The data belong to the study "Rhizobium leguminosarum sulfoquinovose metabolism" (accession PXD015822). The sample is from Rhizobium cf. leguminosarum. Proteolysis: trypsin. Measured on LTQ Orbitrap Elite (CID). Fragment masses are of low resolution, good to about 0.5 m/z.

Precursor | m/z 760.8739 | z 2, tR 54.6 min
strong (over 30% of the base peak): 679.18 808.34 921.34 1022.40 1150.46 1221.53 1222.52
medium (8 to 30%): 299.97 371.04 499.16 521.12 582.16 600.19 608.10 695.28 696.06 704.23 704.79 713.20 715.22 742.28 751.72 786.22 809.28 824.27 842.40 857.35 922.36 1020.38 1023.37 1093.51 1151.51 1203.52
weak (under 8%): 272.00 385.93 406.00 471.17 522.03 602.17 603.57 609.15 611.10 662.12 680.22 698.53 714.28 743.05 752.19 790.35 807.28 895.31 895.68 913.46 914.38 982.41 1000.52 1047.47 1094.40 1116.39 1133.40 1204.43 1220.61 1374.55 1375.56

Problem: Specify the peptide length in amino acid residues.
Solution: 14 residues.

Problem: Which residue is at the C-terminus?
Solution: Lysine [K].

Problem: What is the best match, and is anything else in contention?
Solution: {"IWAGATIEASDMQK": "firm, 99%"}

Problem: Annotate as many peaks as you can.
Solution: {"406.00": "y3 +MQK", "521.12": "y4 +D", "608.10": "y5 +S", "679.18": "y6 +A", "808.34": "y7 +E", "921.34": "y8 +I", "1022.40": "y9 +T", "1093.51": "y10 +A", "1150.46": "y11 +G", "1221.53": "y12 +A", "611.10": "y12++", "704.23": "y13++ +W", "299.97": "b2 +IW", "371.04": "b3 +A", "499.16": "b5 +GA", "600.19": "b6 +T", "713.20": "b7 +I", "842.40": "b8 +E", "913.46": "b9 +A", "1000.52": "b10 +S", "1374.55": "b13 +DMQ", "662.12": "y6-NH3", "790.35": "y7-H2O", "1133.40": "y11-NH3", "1203.52": "y12-H2O", "602.17": "y12-H2O++", "582.16": "b6-H2O", "695.28": "b7-H2O", "824.27": "b8-H2O", "895.31": "b9-H2O", "982.41": "b10-H2O", "272.00": "a2", "471.17": "a5", "751.72": "precursor-H2O++", "522.03": "y4 isotope", "609.15": "y5 isotope", "680.22": "y6 isotope", "714.28": "b7 isotope", "809.28": "y7 isotope", "914.38": "b9 isotope", "922.36": "y8 isotope", "1023.37": "y9 isotope", "1094.40": "y10 isotope", "1151.51": "y11 isotope", "1222.52": "y12 isotope"}

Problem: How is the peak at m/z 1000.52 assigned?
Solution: m/z 1000.52 corresponds to b10, i.e. the first 10 residues (IWAGATIEAS), charge 1+.

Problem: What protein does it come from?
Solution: phosphoserine transaminase (A4A59_34445, A0A154I9F8, Rhizobium leguminosarum), residues 358 to 371; the same sequence is also encoded elsewhere (other genes: 19).